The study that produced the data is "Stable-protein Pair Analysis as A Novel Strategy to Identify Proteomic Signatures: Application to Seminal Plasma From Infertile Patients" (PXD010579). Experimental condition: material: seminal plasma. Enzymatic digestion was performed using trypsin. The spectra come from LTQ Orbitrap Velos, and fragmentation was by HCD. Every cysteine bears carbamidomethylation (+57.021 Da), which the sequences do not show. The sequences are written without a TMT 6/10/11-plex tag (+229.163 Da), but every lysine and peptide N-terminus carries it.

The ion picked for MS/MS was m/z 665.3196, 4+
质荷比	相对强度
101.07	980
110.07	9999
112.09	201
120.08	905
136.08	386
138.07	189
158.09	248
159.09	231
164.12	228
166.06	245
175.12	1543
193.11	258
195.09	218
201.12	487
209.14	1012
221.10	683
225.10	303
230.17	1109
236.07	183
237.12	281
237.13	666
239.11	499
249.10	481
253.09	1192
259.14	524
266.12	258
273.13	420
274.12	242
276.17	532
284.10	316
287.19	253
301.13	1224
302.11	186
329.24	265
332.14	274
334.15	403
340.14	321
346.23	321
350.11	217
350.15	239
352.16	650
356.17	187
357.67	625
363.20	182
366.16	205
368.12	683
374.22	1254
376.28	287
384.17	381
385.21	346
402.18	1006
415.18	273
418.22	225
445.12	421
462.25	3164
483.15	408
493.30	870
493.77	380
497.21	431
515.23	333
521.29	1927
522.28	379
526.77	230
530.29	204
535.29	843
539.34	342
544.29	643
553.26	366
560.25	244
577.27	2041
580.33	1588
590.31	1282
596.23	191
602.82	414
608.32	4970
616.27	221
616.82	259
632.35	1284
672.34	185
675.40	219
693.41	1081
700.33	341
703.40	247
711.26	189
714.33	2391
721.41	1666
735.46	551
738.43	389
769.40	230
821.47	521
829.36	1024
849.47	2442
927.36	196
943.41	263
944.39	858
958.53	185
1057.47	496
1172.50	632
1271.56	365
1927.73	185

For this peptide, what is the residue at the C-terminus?
Arginine [R].

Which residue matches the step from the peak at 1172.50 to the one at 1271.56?
The interval measures 99.06 and matches valine (V), residue mass 99.07.

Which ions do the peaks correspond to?
y1 +R	175.12
y2 +T	276.17
y3 +W	462.25
y4 +D	577.27
y5 +H	714.33
y5++	357.67
y6 +D	829.36
y6++	415.18
y7 +N(+0.98)	944.39
y8 +I	1057.47
y9 +D	1172.50
y10 +V	1271.56
b1 +G	287.19
b2 +S	374.22
b3 +F	521.29
b4 +S	608.32
b5 +I	721.41
b6 +Q	849.47
b7++ +H	493.77
b8++ +T	544.29
y1-NH3	158.09
y2-NH3	259.14
y4-NH3	560.25
y7-NH3	927.36
b4-H2O	590.31
b5-H2O	703.40
b8-H2O++	535.29
b9-H2O++	616.82
a2	346.23
a3	493.30
a4	580.33
a5	693.41
a6	821.47
SI internal	201.12
HV-CO internal	209.14
HT-H2O internal	221.10
DH-CO internal	225.10
HV internal	237.13
HT internal	239.11
DH internal	253.09
QH internal	266.12
YH-CO internal	273.13
DW-CO internal	274.12
YH internal	301.13
DW internal	302.11
HVD internal	352.16
N(+0.98)DH internal	368.12
HTY-H2O internal	384.17
HTY internal	402.18
N(+0.98)DHD internal	483.15
YHVD internal	515.23
imm Q	101.07
imm H	110.07
imm R-NH3	112.09
imm F	120.08
imm Y	136.08
imm W	159.09
intact tag	230.17

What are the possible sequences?
GSFSIQHTYHVDIN(+0.98)DHDWTR
Assignment confidence: 0.99
Close rivals: none close

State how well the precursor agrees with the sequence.
The error is +1.2 ppm, given a calculated m/z of 665.3188.

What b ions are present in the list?
b1, b2, b3, b4, b5, b6, b7 and b8.